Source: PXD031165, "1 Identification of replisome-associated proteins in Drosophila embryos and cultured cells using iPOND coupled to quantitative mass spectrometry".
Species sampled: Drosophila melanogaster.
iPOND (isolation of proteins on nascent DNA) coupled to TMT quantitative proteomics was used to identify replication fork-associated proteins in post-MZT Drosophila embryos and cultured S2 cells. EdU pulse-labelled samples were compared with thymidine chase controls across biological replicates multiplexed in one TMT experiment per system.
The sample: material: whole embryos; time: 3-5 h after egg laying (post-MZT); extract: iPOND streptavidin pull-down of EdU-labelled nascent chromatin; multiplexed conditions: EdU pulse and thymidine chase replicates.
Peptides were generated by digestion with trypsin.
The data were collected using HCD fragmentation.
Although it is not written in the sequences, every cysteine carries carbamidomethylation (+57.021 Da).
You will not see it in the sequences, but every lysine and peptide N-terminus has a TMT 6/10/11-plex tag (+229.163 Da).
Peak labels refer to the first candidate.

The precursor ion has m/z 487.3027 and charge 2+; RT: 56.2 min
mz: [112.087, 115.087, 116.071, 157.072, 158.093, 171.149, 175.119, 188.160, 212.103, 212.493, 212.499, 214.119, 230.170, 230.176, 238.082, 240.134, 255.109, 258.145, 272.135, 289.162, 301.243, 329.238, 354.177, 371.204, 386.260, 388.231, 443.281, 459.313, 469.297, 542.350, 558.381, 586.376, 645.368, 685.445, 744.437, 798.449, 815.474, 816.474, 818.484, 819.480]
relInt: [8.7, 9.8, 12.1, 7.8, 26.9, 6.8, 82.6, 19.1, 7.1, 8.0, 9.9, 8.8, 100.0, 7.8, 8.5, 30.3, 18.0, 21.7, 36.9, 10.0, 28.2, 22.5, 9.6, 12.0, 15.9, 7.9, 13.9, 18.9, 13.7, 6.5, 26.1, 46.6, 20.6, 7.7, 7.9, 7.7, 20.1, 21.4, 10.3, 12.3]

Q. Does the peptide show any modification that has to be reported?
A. None.

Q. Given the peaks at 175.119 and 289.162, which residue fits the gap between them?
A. Taking the difference yields 114.043, in agreement with asparagine (N), residue mass 114.043.

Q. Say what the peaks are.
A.
175.119,y1 +R
289.162,y2 +N
388.231,y3 +V
645.368,y6 +GTV
329.238,b1 +V
386.260,b2 +G
586.376,b4 +TV
685.445,b5 +V
158.093,y1-NH3
272.135,y2-NH3
371.204,y3-NH3
469.297,b3-H2O
301.243,a1
459.313,a3
558.381,a4
214.119,int VN
240.134,int GTV-H2O
258.145,int GTV
112.087,imm(R-NH3)
230.170,tag ion

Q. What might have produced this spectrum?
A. VGTVVNR (0.98)

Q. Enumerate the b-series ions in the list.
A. b1, b2, b4 and b5.

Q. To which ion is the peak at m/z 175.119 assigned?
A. The signal at m/z 175.119 corresponds to y1, namely the last residue (R), charge 1+.

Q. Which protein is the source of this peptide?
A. Small ribosomal subunit protein eS4 (RpS4, P41042), residues 192 to 198.